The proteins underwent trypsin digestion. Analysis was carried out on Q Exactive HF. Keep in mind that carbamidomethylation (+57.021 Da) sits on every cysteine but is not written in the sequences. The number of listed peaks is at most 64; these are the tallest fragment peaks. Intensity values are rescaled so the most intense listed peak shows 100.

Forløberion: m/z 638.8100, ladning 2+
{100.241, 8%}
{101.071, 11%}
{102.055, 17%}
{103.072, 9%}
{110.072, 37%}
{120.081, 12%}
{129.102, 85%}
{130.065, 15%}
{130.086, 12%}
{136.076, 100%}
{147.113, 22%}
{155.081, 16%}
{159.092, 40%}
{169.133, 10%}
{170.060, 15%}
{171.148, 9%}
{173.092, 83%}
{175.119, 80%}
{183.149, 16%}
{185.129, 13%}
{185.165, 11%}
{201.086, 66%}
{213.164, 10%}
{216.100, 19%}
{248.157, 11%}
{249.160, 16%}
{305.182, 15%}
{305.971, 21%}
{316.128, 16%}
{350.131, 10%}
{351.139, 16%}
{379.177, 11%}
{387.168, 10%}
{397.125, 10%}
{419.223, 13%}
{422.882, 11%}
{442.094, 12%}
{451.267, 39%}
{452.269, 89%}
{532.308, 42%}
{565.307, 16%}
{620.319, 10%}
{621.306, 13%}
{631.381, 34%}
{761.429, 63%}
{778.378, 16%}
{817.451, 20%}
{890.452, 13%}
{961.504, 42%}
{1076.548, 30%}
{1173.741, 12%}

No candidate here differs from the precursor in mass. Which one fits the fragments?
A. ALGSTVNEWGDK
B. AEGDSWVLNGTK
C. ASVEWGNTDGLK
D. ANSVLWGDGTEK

AEGDSWVLNGTK (B). Totals of matched b and y ions: 2 for A, 9 for B, 2 for C and 1 for D.

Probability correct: 98%
Assigned peaks: 129.102: y1-H2O, 173.092: a2, 201.086: b2, 532.308: y5, 159.092: immonium W, 631.381: y6, 1076.548: y10, 147.113: y1, 817.451: y7, 102.055: immonium E, 305.182: y3, 419.223: y4, 130.086: y1-NH3, 248.157: y2